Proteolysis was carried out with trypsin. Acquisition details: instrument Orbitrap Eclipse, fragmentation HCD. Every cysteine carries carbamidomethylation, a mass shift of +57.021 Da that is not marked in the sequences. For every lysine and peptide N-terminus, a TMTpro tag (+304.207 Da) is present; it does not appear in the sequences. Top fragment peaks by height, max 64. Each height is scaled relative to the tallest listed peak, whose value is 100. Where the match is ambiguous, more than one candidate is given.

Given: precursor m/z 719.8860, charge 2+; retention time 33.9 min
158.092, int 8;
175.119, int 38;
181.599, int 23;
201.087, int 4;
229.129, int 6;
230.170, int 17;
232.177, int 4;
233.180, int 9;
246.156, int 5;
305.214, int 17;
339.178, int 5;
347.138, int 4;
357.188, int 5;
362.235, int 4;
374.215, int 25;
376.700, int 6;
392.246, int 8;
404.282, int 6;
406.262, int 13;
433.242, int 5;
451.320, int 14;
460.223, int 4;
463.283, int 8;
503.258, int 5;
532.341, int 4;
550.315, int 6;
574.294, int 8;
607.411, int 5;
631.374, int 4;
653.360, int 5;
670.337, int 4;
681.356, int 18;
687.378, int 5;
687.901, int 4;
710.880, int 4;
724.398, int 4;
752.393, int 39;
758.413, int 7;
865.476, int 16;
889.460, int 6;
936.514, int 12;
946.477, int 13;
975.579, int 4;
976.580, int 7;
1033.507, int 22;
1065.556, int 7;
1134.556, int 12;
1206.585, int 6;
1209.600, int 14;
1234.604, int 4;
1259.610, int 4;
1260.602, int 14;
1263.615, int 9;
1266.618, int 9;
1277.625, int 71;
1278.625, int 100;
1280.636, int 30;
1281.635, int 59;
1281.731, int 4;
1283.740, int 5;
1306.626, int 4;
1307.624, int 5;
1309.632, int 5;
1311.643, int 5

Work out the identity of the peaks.
b(5) = 752.393 | y(1) = 175.119 | y(3) = 374.215 | y(10) = 1033.507 | b(4) = 681.356 | cleaved tag = 305.214 | b(6) = 865.476 | b(1) = 406.262 | y(9) = 946.477 | b(7) = 936.514 | y(1)-NH3 = 158.092 | y(5) = 574.294 | y(7) = 758.413 | b(8) = 1065.556 | b(3) = 550.315 | y(8) = 889.460 | y(2)-NH3 = 229.129 | a(4) = 653.360 | y(3)-NH3 = 357.188 | y(4) = 503.258 | y(6) = 687.378 | y(2) = 246.156 | p-H2O^2+ = 710.880 | internal SGMA = 347.138 | a(5) = 724.398

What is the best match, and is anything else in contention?
TSGMALAEQAR - 0.99

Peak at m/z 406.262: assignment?
The ion at m/z 406.262 is b(1), corresponding to the first residue (T), charge 1+.

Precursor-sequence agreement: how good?
Computed m/z 719.8858, giving +0.3 ppm error.

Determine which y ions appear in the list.
y1, y2, y3, y4, y5, y6, y7, y8, y9 and y10.